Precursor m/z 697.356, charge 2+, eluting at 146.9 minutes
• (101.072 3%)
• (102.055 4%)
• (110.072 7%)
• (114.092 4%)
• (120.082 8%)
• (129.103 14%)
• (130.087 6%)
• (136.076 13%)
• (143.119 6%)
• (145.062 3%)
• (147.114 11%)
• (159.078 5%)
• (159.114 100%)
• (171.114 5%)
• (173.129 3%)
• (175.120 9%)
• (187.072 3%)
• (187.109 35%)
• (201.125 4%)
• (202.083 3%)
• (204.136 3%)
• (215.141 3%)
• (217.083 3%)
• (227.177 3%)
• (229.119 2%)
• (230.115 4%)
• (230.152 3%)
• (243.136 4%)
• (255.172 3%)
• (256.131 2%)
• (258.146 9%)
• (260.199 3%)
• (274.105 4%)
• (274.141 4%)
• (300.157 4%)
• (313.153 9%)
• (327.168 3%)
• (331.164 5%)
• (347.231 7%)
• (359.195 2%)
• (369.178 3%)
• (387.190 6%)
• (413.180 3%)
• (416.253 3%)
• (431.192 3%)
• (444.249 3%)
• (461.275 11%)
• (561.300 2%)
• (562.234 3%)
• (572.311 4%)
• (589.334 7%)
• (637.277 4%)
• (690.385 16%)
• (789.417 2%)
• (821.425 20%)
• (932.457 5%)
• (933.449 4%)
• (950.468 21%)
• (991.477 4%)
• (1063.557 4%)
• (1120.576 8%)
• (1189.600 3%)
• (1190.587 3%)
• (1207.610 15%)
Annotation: y1 at 147.114 | y2 at 260.199 | y3 at 347.231 | y4 at 461.275 | y5 at 589.334 | y6 at 690.385 | y7 at 821.425 | y8 at 950.468 | y9 at 1063.557 | y10 at 1120.576 | y11 at 1207.610 | b2 at 187.109 | b3 at 274.141 | b4 at 331.164 | b5 at 444.249 | b9 at 933.449 | y1-H2O at 129.103 | y1-NH3 at 130.087 | y5-NH3 at 572.311 | y8-H2O at 932.457 | y11-H2O at 1189.600 | y11-NH3 at 1190.587 | b3-H2O at 256.131 | b4-H2O at 313.153 | a2 at 159.114 | a5 at 416.253 | internal-GL-CO at 143.119 | internal-SG at 145.062 | internal-GL at 171.114 | internal-SI-CO at 173.129 | internal-SI at 201.125 | internal-NS at 202.083 | internal-LE-CO at 215.141 | internal-TQ at 230.115 | internal-LE at 243.136 | internal-SGL at 258.146 | internal-GLE at 300.157 | internal-SGLE at 387.190 | internal-TQNS at 431.192 | imm. Q at 101.072 | imm. E at 102.055
Peptide call: SVSGLEMTQNSIK
Posterior probability: 0.99
Runners-up: none close
Modifications: none | Backbone bonds with an ion: 11 of 12 | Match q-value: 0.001 | Specificity: one end was not made by the enzyme | Stretches of unproven order: S1-V2

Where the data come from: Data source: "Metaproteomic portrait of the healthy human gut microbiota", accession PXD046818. Sample conditions: organism: human gut metagenome; material: feces; clinical group: healthy. Enzyme: trypsin. Instrument = orbitrap; fragmentation = HCD.